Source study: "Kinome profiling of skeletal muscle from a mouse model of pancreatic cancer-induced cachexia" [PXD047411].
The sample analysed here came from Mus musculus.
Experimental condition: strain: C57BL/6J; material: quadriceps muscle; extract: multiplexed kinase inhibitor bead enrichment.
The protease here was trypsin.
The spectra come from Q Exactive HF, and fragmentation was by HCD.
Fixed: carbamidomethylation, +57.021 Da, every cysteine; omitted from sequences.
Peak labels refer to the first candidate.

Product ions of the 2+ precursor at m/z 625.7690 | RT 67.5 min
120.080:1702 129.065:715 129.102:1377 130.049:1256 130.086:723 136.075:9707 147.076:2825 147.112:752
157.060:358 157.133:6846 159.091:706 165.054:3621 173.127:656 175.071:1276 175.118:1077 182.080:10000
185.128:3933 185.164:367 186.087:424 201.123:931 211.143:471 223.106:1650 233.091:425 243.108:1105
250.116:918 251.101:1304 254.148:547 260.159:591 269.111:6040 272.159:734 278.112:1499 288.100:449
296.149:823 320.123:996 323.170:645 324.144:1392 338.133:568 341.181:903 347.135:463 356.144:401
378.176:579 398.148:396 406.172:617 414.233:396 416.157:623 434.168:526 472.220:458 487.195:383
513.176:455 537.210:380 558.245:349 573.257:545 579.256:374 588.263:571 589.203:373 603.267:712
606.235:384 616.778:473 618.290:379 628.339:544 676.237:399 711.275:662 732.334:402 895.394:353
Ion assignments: 129.065 internal-GA, 136.075 imm Y, 147.076 internal-SS-CO, 157.060 internal-SS-H2O, 157.133 a2, 173.127 internal-LS-CO, 175.071 internal-SS, 182.080 y1, 185.128 b2, 186.087 internal-AN, 201.123 internal-LS, 243.108 internal-GAN, 250.116 internal-NY-CO, 251.101 y2-H2O, 254.148 b3-H2O, 269.111 y2, 272.159 b3, 278.112 internal-NY, 338.133 y3-H2O, 341.181 b4-H2O, 347.135 internal-SMGA, 356.144 y3, 406.172 internal-GANY, 472.220 b5-H2O, 618.290 b7, 732.334 b8, 895.394 b9
Hits:
#1 ALSSMGANYSSY	0.99
Mods: none
Matched intensity: 66%
Bond coverage: 7 of 11
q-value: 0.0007
Organism: Mus musculus
Termini: one end was not made by the enzyme
Stretches of unproven order: A1-L2, S4-A7